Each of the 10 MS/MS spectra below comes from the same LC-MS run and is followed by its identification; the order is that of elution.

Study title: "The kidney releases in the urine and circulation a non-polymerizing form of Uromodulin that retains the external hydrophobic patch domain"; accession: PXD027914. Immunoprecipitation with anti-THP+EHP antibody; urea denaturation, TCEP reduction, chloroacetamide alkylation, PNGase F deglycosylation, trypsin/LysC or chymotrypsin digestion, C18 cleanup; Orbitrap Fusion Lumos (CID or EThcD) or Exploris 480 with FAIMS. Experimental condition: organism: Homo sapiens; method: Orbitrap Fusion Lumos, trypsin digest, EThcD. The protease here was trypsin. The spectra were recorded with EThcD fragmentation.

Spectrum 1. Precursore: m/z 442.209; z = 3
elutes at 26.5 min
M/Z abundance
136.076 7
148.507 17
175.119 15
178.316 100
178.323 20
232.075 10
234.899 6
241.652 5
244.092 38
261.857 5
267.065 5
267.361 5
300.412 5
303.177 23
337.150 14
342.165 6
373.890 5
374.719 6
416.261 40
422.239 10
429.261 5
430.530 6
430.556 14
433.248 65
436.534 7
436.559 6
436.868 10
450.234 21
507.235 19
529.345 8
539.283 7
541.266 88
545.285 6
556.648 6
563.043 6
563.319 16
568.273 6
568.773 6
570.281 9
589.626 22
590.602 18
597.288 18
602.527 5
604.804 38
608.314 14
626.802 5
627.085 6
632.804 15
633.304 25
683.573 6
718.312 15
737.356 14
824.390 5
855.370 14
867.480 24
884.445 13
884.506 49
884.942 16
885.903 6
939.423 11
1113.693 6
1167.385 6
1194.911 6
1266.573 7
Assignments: 541.266 (y9++), 718.312 (z6+), 855.370 (z7+ +H), 597.288 (z10++ +QPI), 244.092 (b2+ +DQ), 608.314 (c5+), 737.356 (c6+ +E), 824.390 (c7+ +S), 939.423 (c8+ +D), 604.804 (c10++ +LR), 436.534 (parent-NH3+++), 436.868 (parent-NH3+++ iso1)
Proposed sequence: DQPIHESDLRD, probability 0.99
Modifications: none | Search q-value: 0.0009 | Measured neutral mass: 1323.605 Da

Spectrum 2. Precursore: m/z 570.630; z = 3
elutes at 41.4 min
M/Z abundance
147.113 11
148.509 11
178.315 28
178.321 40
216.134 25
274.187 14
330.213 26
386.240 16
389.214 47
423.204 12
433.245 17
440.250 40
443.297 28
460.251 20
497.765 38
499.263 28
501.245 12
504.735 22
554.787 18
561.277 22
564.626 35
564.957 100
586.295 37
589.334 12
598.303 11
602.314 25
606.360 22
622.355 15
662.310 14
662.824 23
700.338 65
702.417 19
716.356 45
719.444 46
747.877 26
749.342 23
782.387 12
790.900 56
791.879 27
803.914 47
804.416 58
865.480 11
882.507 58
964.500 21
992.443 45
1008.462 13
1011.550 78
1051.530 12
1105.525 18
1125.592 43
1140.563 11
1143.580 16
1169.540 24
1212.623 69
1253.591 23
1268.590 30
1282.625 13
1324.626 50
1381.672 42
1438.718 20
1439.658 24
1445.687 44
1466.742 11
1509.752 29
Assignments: 147.113 (y1+ +K), 386.240 (y4+ +PAA), 602.314 (y6+ +SE), 716.356 (y7+ +N), 423.204 (y8++ +E), 1008.462 (y9+ +Y), 504.735 (y9++), 561.277 (y10++ +I), 747.877 (y13++ +PLY), 499.263 (z5+), 586.295 (z6+ +S), 700.338 (z7+ +N), 992.443 (z9+ +YE), 1105.525 (z10+ +I), 1268.590 (z11+ +Y), 1381.672 (z12+ +L), 803.914 (z14++ +KP), 216.134 (b2+ +SK), 589.334 (b5+ +PLY), 702.417 (b6+ +I), 865.480 (b7+ +Y), 433.245 (b7++), 497.765 (b8++ +E), 554.787 (b9++ +N), 598.303 (b10++ +S), 662.824 (b11++ +E), 782.387 (b14++ +PAA), 330.213 (c3+ +SKP), 443.297 (c4+ +L), 606.360 (c5+ +Y), 719.444 (c6+ +I), 882.507 (c7+ +Y), 1011.550 (c8+ +E), 1125.592 (c9+ +N), 1212.623 (c10+ +S), 1438.718 (c12+ +EP), 1509.752 (c13+ +A), 790.900 (c14++ +A), 564.626 (parent-H2O+++), 564.957 (parent-NH3+++), 804.416 (z14++ iso1)
Proposed sequence: SKPLYIYENSEPAAK, probability 0.99
Modifications: none | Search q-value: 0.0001 | Measured neutral mass: 1708.868 Da

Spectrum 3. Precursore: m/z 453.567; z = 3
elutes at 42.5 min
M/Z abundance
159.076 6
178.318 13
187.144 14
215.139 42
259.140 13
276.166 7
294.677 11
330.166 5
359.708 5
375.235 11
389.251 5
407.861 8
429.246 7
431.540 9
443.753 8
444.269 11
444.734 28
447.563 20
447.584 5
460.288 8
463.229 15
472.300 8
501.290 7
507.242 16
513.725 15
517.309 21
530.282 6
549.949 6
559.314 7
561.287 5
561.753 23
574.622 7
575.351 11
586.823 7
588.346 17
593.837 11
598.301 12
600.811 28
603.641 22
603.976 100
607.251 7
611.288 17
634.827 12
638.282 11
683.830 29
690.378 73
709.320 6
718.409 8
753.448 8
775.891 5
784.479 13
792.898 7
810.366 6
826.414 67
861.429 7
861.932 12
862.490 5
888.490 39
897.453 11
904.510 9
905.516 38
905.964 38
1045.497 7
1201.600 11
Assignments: 600.811 (y10++), 753.448 (z6+), 159.076 (b2+ +GT), 607.251 (c6+), 1045.497 (c10+), 1201.600 (c11+ +R), 447.563 (parent-H2O+++)
Proposed sequence: GTGNMELPLDRR, probability 0.90
Modifications: none | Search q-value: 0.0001 | Measured neutral mass: 1357.679 Da

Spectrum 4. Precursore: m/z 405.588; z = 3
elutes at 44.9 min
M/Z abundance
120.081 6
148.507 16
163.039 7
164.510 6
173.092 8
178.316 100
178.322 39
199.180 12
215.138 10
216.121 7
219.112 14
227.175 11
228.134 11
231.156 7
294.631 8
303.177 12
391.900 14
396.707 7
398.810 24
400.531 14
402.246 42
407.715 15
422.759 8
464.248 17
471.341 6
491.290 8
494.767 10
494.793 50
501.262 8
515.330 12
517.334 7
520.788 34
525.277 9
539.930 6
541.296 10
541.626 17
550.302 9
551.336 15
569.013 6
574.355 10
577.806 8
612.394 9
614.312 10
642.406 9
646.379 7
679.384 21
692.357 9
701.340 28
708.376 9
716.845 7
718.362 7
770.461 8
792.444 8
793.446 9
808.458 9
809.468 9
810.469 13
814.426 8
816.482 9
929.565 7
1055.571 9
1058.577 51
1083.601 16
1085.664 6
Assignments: 494.793 (y9++), 551.336 (y10++ +I), 642.406 (z5+), 770.461 (z7+ +AG), 227.175 (b2+ +II), 517.334 (c5+), 574.355 (c6+ +G), 816.482 (c8+ +EI), 929.565 (c9+ +L), 1085.664 (c10+ +R), 199.180 (a2+)
Proposed sequence: IITTAGEILRK, probability 0.99
Modifications: none | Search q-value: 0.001 | Measured neutral mass: 1213.742 Da

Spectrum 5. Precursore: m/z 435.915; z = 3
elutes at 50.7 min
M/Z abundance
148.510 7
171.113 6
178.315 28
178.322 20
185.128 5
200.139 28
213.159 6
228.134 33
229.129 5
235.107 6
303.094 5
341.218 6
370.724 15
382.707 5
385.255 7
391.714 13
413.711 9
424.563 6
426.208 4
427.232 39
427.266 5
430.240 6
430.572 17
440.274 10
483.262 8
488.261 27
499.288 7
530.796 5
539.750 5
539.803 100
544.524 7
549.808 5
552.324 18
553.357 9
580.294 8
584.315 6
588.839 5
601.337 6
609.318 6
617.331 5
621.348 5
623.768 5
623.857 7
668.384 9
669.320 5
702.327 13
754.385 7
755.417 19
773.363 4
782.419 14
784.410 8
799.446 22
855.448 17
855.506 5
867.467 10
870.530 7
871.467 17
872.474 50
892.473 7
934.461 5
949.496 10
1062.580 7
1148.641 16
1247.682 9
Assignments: 385.255 (y3+ +PLR), 483.262 (y9++), 539.803 (y10++ +I), 440.274 (z4+), 553.357 (z5+ +I), 668.384 (z6+ +D), 755.417 (z7+ +S), 892.473 (z8+ +H), 949.496 (z9+ +G), 1062.580 (z10+ +I), 228.134 (b2+ +NI), 341.218 (b3+ +I), 552.324 (c5+), 754.385 (c7+ +SD), 867.467 (c8+ +I), 1148.641 (c11+ +APL), 530.796 (y10-H2O++), 200.139 (a2+), 430.240 (parent-NH3+++)
Proposed sequence: NIIGHSDIAPLR, probability 0.99
Modifications: none | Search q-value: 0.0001 | Measured neutral mass: 1304.723 Da

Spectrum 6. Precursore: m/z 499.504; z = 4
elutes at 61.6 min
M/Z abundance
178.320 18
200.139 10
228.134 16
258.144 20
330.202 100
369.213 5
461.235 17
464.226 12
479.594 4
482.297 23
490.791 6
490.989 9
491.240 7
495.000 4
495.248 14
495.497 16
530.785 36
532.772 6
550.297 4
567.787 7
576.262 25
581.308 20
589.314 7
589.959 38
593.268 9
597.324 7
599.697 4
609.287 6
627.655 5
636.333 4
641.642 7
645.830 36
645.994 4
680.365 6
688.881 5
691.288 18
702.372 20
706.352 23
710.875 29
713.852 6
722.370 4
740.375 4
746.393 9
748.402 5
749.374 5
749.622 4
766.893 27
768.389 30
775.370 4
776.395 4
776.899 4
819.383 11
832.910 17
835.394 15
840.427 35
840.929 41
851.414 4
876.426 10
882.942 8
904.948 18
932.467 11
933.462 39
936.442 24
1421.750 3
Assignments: 609.287 (y5+), 722.370 (y6+ +L), 851.414 (y7+ +E), 597.324 (y10++ +LKT), 479.594 (y12+++ +DK), 776.395 (y13++ +D), 589.959 (y15+++ +SE), 627.655 (y16+++ +L), 464.226 (z4+), 593.268 (z5+ +E), 706.352 (z6+ +L), 835.394 (z7+ +E), 936.442 (z8+ +T), 532.772 (z9++ +K), 589.314 (z10++ +L), 710.875 (z12++ +DK), 768.389 (z13++ +D), 832.910 (z14++ +E), 876.426 (z15++ +S), 228.134 (b2+ +NL), 461.235 (c4+), 576.262 (c5+ +D), 691.288 (c6+ +D), 819.383 (c7+ +K), 932.467 (c8+ +L), 530.785 (c9++ +K), 581.308 (c10++ +T), 645.830 (c11++ +E), 702.372 (c12++ +L), 766.893 (c13++ +E), 840.427 (c14++ +F), 904.948 (c15++ +E), 933.462 (c16++ +G), 1421.750 (z12+H+), 749.374 (b13-H2O++), 200.139 (a2+), 495.000 (parent-H2O++++), 495.248 (parent-NH3++++), 495.497 (parent-NH3++++ iso1), 776.899 (y13++ iso1), 840.929 (c14++ iso1)
Proposed sequence: NLSEDDKLKTELEFEGK, probability 0.99
Modifications: none | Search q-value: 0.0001 | Measured neutral mass: 1993.987 Da

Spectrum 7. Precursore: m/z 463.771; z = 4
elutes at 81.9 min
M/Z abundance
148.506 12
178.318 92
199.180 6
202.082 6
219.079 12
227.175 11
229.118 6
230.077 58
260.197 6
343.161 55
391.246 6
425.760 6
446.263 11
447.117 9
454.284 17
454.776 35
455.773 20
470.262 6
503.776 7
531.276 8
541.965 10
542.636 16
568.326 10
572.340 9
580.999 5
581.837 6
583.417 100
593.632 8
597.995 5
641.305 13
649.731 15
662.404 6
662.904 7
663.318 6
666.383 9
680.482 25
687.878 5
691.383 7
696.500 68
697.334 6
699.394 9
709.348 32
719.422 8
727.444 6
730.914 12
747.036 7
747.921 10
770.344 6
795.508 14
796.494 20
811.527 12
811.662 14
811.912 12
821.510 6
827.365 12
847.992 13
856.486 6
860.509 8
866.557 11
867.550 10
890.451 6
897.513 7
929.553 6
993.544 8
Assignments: 699.394 (y12++), 542.636 (y14+++ +DL), 691.383 (z12++), 747.921 (z13++ +L), 227.175 (b2+ +LL), 662.404 (c12++), 719.422 (c13++ +N), 847.992 (c15++ +EK), 199.180 (a2+), 662.904 (c12++ iso1)
Proposed sequence: LLDLSAPDIIVRNEKR, probability 0.90
Modifications: none | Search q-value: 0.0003 | Measured neutral mass: 1851.055 Da
Apparently also in the isolation window: NDLPLLLK, charge 2, m/z 463.29; its peaks: 230.077 (b2+), 260.197 (y2+), 343.161 (b3+), 583.417 (y5+), 666.383 (b6+), 696.500 (y6+), 811.527 (y7+)

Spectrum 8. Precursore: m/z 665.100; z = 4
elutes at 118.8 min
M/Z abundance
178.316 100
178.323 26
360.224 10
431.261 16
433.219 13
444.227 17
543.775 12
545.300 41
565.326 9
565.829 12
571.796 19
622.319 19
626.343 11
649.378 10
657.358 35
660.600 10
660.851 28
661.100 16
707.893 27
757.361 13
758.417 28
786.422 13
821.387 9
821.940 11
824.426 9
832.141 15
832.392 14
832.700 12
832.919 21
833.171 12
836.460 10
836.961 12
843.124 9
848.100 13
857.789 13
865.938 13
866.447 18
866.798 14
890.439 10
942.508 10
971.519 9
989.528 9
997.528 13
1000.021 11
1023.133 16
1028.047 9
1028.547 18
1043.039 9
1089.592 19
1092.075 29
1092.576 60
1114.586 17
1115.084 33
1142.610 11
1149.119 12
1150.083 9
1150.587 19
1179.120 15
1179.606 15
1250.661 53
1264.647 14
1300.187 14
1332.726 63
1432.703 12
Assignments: 786.422 (y16++), 821.940 (y17++ +A), 824.426 (y26+++), 1043.039 (z22++), 1092.576 (z23++ +V), 1150.083 (z24++ +D), 848.100 (z27+++ +SVG), 360.224 (c4+), 1142.610 (c25++), 1264.647 (c27++ +DE), 1092.075 (y23-NH3++), 660.600 (parent-H2O++++), 660.851 (parent-H2O++++ iso1), 661.100 (parent-H2O++++ iso2), 1150.587 (z24++ iso1)
Proposed sequence: VSVGDVSTAAQASNAVLAAAIANKGDEK, probability 0.90
Modifications: none | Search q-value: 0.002 | Measured neutral mass: 2656.371 Da

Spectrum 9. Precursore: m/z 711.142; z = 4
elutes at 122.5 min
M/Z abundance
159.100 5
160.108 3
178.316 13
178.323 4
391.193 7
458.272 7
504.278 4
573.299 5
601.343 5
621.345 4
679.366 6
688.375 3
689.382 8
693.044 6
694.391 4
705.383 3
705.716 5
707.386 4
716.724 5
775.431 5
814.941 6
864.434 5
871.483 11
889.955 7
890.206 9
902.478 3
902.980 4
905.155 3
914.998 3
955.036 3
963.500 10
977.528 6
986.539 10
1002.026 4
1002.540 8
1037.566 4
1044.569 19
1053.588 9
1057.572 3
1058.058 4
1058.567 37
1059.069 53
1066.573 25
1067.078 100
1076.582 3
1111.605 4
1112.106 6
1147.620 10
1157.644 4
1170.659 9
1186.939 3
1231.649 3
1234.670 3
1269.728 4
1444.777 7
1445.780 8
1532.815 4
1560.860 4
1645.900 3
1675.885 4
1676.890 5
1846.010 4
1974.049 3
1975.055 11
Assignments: 694.391 (y6+), 621.345 (z5+), 1002.540 (z18++), 1067.078 (z19++ +E), 1231.649 (z22++ +TID), 693.044 (b18+++), 716.724 (b19+++ +A), 955.036 (c16++), 1111.605 (c20++), 1234.670 (c22++ +VF), 1066.573 (y19-NH3++), 1112.106 (c20++ iso1)
Proposed sequence: LLHTIDEHHKDINLLVNAAGVFFPK, probability 0.90
Modifications: none | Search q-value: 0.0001 | Measured neutral mass: 2840.539 Da

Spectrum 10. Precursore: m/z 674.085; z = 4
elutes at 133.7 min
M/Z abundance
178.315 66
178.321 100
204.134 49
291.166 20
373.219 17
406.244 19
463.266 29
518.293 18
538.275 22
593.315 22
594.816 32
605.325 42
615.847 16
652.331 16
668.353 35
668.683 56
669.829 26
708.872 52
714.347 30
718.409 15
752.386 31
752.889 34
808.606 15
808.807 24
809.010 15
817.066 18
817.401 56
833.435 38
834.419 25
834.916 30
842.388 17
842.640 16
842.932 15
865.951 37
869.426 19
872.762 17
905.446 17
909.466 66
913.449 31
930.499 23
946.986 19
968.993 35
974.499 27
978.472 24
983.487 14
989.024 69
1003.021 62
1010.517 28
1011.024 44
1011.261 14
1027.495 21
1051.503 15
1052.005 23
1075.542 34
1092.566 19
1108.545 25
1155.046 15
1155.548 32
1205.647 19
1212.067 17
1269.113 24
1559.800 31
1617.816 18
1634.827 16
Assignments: 817.066 (y20+++), 834.419 (z13++), 913.449 (z15++ +TG), 1051.503 (z17++ +FE), 593.315 (c5+), 869.426 (c7+ +FE), 1027.495 (c9+ +TG), 968.993 (c16++), 1155.046 (c19++ +DPC[+57.0215]), 1212.067 (c20++ +N), 669.829 (parent-NH3++++), 834.916 (z13++ iso1), 1052.005 (z17++ iso1), 1155.548 (c19++ iso1)
Proposed sequence: MLSMLFETGHPWLTFKDPC[+57.0215]NLR, probability 0.90
Modifications: carbamidomethylation on C19 | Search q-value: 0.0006 | Measured neutral mass: 2692.311 Da